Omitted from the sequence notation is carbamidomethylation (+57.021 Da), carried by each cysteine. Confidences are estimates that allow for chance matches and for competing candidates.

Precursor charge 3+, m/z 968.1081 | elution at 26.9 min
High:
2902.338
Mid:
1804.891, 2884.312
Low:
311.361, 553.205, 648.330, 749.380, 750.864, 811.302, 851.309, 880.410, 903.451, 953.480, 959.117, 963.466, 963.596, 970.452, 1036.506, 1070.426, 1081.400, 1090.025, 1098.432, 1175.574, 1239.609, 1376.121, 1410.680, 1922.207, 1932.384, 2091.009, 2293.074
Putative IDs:
- YTCQGNSWTPPISN[+0.9840]SLTCEKDTLTK 0.90
Mods: deamidation on N14 | Elemental formula: C123H192N32O45S2 | Precursor error: -4.7 ppm | Explained intensity: 74% | Backbone bonds with an ion: 9 of 24 | Species: Homo sapiens | Order not fixed by the main ion series: Y1-C3, P10-S13, S15-K25
Annotated peaks:
553.205,b4
648.330,y11++
811.302,b7
953.480,y17++
1081.400,b9-NH3
1090.025,y19++
1098.432,b9
1175.574,y21++
1239.609,y22++
1410.680,y12
1804.891,y16
2293.074,y20
2902.338,precursor

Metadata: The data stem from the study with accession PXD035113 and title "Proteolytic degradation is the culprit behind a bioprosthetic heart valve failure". The sample analysed here came from Homo sapiens. The study asks which factors drive structural valve deterioration of bioprosthetic heart valves fixed with ethylene glycol diglycidyl ether (EGDE) instead of glutaraldehyde. Proteomes of EGDE-treated bioprosthetic valves explanted because of structural valve deterioration were compared with native aortic valves excised for calcific aortic valve disease. Leaflet tissue homogenised in T-PER with protease inhibitors, acetone precipitation, urea, DTT/iodoacetamide, trypsin digestion, C18 ZipTip desalting; nanoUHPLC C18 (Bruker Fifteen column), timsTOF Pro DDA-PASEF, positive mode. The digest was prepared with trypsin.